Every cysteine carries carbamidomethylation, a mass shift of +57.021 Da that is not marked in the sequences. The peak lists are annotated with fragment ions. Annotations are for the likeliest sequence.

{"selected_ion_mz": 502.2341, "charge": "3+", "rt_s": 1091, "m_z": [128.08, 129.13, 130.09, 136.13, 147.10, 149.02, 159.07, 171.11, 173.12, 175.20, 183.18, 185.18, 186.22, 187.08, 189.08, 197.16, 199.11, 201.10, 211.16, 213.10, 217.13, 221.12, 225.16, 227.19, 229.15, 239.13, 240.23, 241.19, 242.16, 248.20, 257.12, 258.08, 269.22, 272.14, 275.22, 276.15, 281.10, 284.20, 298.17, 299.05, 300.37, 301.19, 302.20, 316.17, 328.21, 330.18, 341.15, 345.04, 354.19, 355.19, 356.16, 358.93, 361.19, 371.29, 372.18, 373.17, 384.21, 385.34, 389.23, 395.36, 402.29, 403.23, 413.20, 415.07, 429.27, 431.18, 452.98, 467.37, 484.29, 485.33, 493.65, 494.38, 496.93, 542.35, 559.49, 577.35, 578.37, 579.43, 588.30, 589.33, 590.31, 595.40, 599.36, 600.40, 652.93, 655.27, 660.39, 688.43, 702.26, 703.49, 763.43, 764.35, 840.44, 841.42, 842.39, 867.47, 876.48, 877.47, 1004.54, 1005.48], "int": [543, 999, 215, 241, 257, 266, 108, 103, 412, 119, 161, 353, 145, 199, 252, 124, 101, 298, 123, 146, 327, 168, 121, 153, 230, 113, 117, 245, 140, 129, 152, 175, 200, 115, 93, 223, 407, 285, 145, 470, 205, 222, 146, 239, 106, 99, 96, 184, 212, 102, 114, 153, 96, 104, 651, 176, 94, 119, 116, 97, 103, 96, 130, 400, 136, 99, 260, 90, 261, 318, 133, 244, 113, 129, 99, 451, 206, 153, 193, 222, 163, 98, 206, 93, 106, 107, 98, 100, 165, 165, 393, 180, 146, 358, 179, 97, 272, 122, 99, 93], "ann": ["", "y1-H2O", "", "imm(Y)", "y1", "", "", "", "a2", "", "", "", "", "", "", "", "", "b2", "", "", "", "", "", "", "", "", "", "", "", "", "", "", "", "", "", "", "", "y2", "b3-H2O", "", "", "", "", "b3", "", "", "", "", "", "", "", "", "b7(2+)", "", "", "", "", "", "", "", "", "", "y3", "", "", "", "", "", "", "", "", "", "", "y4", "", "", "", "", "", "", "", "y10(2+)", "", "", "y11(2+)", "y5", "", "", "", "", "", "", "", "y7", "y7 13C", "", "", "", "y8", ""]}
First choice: VTDANYGELQ[+0.9840]EHK (near certain, 99%)
Modified residues: deamidation on Q10; Calculated monoisotopic mass: 1503.6842 Da; Mass error: -2.4 ppm; Explained intensity: 21%; Order not fixed by the main ion series: V1-T2, A4-N5

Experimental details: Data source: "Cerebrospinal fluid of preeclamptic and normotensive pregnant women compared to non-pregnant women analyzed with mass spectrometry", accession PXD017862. The origin of the sample is Homo sapiens. CSF (1 mL) taken before anesthetic administration, centrifuged within one hour, stored at -80 °C; label-free LC-MS/MS on an Orbitrap Fusion Lumos. The sample: material: cerebrospinal fluid. Proteolysis was carried out with trypsin. The peptide ions were fragmented by HCD; the mass spectrometer was Orbitrap Fusion Lumos. Low-resolution MS/MS; allow 0.5 m/z on fragment masses.